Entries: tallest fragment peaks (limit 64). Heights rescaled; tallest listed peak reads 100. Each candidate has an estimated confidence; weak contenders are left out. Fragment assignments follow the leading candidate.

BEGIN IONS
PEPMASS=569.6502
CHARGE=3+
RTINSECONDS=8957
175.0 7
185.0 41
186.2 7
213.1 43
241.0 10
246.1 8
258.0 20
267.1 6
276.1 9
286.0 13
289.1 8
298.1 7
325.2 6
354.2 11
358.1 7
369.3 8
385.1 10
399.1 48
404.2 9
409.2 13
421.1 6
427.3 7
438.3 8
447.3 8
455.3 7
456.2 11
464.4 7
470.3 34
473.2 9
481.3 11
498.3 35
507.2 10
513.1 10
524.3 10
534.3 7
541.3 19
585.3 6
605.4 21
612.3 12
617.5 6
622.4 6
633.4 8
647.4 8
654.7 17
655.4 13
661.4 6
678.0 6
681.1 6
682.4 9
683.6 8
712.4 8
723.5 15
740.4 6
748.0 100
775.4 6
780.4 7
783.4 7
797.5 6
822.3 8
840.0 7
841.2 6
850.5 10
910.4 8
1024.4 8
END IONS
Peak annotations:
ion	m/z
y3	289.1
y4	404.2
y6	612.3
y7	740.4
y8(2+)	427.3
y9	910.4
y9(2+)	456.2
y10(2+)	513.1
y12(2+)	605.4
y13(2+)	654.7
y14(2+)	748.0
b2	213.1
b3	399.1
b4	498.3
b6	682.4
b7	797.5
a2	185.0
a4	470.3
a5	541.3
Best candidate: VLWVALDGLQHADAAK
Match confidence: almost certain
Monoisotopic mass: 1705.9152 Da; Precursor error: +8.0 ppm; Share of listed intensity explained: 54%; Bonds covered: 10 of 15; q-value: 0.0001; Observed mass: 1705.929 Da; Order taken from the database: V1-L2, A5-L6, H11-A12, A14-K16

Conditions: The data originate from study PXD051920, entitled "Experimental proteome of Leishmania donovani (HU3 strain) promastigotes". In terms of species, the sample is from Leishmania donovani. Proteins were digested with trypsin. Recorded on LTQ Orbitrap Velos. Fragment tolerance: 0.5 m/z.